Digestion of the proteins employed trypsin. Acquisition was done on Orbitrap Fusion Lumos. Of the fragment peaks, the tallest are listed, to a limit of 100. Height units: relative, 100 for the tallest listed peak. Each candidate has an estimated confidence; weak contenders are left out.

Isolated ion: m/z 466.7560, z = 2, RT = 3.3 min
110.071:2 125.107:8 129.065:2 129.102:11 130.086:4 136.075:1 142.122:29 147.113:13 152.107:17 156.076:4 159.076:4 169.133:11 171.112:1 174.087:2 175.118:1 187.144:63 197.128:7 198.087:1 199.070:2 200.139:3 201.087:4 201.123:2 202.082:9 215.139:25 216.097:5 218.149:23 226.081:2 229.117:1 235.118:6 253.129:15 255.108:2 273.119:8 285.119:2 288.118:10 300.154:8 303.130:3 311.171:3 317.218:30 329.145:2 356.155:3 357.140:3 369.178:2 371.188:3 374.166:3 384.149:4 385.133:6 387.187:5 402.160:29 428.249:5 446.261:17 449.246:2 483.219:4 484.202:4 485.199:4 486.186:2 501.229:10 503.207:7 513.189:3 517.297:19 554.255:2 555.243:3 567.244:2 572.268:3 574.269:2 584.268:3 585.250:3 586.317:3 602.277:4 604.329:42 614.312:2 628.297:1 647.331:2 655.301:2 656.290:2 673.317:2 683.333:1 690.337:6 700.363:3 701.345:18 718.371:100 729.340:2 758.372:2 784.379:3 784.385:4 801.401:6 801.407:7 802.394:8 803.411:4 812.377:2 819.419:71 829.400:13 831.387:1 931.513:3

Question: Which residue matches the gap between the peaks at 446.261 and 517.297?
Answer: Gap: 71.036 | Match: alanine (A) | Residue mass: 71.037

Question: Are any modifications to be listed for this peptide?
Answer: No, none.

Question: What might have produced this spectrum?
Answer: LTNSAEVAK
ID confidence: confident

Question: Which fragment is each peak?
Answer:
* 129.102 = y1-H2O
* 130.086 = y1-NH3
* 147.113 = y1
* 159.076 = internal SA
* 171.112 = internal VA
* 174.087 = internal NS-CO
* 187.144 = a2
* 197.128 = b2-H2O
* 198.087 = internal TN-H2O
* 200.139 = y2-H2O
* 201.087 = internal AE
* 201.123 = y2-NH3
* 202.082 = internal NS
* 215.139 = b2
* 216.097 = internal TN
* 218.149 = y2
* 229.117 = internal EV
* 255.108 = internal NSA-H2O
* 273.119 = internal NSA
* 285.119 = internal TNS-H2O
* 288.118 = internal SAE
* 300.154 = internal AEV
* 303.130 = internal TNS
* 311.171 = b3-H2O
* 317.218 = y3
* 374.166 = internal TNSA
* 387.187 = internal SAEV
* 402.160 = internal NSAE
* 428.249 = y4-H2O
* 446.261 = y4
* 517.297 = y5
* 586.317 = y6-H2O
* 604.329 = y6
* 700.363 = y7-H2O
* 701.345 = y7-NH3
* 718.371 = y7
* 801.407 = y8-H2O
* 802.394 = y8-NH3
* 819.419 = y8

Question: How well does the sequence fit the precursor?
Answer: 0.0 ppm, based on a calculated m/z of 466.7560.

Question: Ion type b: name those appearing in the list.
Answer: b2.

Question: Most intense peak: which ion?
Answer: That peak, m/z 718.371, is y7: the last 7 residues (NSAEVAK), charge 1+.

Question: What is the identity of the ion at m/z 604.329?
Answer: Assignment for m/z 604.329: y6, i.e. the last 6 residues (SAEVAK), charge 1+.